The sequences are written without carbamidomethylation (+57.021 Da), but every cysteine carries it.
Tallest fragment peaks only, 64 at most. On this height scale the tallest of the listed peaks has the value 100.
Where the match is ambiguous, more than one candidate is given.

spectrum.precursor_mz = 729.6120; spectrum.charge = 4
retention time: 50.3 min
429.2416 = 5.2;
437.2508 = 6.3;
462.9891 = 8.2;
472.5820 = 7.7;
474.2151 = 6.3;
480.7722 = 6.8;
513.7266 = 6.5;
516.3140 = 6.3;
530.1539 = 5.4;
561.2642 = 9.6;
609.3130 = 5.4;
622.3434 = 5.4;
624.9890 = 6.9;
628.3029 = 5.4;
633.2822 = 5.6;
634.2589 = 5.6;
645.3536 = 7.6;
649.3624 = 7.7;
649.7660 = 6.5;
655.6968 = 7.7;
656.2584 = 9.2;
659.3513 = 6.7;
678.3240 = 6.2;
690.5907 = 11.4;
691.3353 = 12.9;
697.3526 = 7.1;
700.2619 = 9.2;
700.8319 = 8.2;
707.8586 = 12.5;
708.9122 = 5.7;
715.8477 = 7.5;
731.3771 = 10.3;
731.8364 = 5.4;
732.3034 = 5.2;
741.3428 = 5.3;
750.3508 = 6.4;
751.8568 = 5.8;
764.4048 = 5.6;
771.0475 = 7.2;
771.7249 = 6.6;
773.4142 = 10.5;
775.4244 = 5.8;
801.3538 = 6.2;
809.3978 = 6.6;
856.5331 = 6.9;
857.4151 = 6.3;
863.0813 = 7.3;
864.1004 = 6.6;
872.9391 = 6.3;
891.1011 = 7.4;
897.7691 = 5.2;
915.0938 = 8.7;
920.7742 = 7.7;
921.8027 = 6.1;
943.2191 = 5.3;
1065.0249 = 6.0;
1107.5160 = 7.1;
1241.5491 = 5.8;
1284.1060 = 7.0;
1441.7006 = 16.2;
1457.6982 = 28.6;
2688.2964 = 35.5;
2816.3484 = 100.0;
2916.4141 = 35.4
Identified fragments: 2816.3484 is y24 | 2688.2964 is y22 | 707.8586 is y12++ | 690.5907 is y23++++ | 773.4142 is y6 | 645.3536 is y5 | 863.0813 is y21+++ | 513.7266 is b9-H2O++ | 516.3140 is y4 | 764.4048 is y13++ | 628.3029 is b11-H2O++
Hits:
1. VGATYNWHDKTDLPTEEGKQELIDR: 0.90
Backbone bonds with an ion: 9 of 24; Source protein: Glycine/D-amino acid oxidase (SAMN05444388_10138, A0A1M5FPL2); Organism: Flavobacterium johnsoniae; Neutral mass: 2914.419 Da; Order not fixed by the main ion series: Y5-D12, P14-K19, L22-R25

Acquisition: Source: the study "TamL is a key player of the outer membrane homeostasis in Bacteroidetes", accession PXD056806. Organism: Flavobacterium johnsoniae. Conditions of this sample: medium: CYE medium. Digestion of the proteins employed trypsin. Measurements were performed with timsTOF Pro as the instrument.